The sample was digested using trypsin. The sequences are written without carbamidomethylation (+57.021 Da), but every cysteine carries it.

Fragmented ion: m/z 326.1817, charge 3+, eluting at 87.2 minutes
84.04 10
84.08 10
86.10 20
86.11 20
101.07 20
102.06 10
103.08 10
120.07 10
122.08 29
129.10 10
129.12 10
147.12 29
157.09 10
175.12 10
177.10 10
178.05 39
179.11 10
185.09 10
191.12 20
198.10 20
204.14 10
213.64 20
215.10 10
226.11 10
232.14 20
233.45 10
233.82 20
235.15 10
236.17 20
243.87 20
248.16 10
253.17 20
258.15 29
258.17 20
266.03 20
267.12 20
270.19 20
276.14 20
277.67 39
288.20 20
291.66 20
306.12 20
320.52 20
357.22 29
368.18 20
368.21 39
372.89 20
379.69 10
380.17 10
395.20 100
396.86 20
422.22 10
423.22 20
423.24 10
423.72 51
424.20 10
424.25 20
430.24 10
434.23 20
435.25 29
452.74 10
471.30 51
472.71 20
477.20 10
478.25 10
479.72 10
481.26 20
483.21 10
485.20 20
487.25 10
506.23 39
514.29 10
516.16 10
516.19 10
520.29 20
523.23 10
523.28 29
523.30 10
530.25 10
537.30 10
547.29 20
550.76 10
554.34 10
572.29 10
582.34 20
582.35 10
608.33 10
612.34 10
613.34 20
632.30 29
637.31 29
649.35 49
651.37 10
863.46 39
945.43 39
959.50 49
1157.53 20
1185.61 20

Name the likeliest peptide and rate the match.
LRSPQYGR (prob. 99%)

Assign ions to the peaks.
84.04 is Q-NH3 immonium, 86.10 is L/I immonium, 101.07 is Q immonium, 175.12 is y1, 179.11 is b3++, 198.10 is y3++, 232.14 is y2, 253.17 is b2-NH3, 270.19 is b2, 320.52 is precursor-NH3+++, 357.22 is b3, 395.20 is y3, 423.22 is y7-H2O++, 423.72 is y7-NH3++, 506.23 is y4-NH3, 523.28 is y4, 554.34 is a5, 582.34 is b5, 863.46 is y7

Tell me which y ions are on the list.
y1, y2, y3, y4 and y7.